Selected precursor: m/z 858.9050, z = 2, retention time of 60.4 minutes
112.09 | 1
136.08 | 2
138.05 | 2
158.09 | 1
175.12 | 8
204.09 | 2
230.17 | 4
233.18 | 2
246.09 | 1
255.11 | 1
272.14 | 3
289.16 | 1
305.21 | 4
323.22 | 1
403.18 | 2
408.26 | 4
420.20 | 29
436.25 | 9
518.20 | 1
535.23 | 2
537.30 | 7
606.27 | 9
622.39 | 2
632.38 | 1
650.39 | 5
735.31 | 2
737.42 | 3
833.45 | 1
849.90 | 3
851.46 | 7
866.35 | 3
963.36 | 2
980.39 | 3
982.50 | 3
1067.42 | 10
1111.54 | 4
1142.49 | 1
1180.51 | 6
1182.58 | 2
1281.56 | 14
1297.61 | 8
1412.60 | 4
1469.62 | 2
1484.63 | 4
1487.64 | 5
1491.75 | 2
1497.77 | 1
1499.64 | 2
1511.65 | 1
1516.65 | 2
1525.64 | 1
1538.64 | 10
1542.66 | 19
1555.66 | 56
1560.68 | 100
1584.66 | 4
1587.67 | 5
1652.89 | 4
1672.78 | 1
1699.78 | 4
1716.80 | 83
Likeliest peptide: [TMTpro]-MTISNMEADMNR, 99%
Elemental formula: C62[13C]7H118N18[15N]2O24S3
Calculated monoisotopic mass: 1715.7966 Da
Error: -0.6 ppm
Bonds covered: 11 of 11
Precursor neutral mass: 1715.795 Da
Residues the ladder does not order: none
Annotated peaks: 1716.80 = prec; 420.20 = y3; 1281.56 = y11; 1067.42 = y9; 606.27 = y5; 436.25 = b1; 1297.61 = b9; 175.12 = y1; 537.30 = b2; 851.46 = b5; 1180.51 = y10; 650.39 = b3; 1111.54 = b7; 305.21 = tag ion; 408.26 = a1; 272.14 = y2-NH3; 737.42 = b4; 980.39 = y8; 982.50 = b6; 866.35 = y7; 849.90 = prec-H2O^2+; 535.23 = y4; 963.36 = y8-NH3; 622.39 = a3; 1182.58 = b8; 403.18 = y3-NH3; 735.31 = y6; 518.20 = y4-NH3; 289.16 = y2; 158.09 = y1-NH3; 632.38 = b3-H2O; 833.45 = b5-H2O; 112.09 = imm R-NH3

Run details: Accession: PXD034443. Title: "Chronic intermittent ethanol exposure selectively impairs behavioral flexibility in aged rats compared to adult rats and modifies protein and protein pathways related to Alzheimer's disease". Sample species: Rattus norvegicus. Digest: trypsin. Which instrument? Q Exactive HF.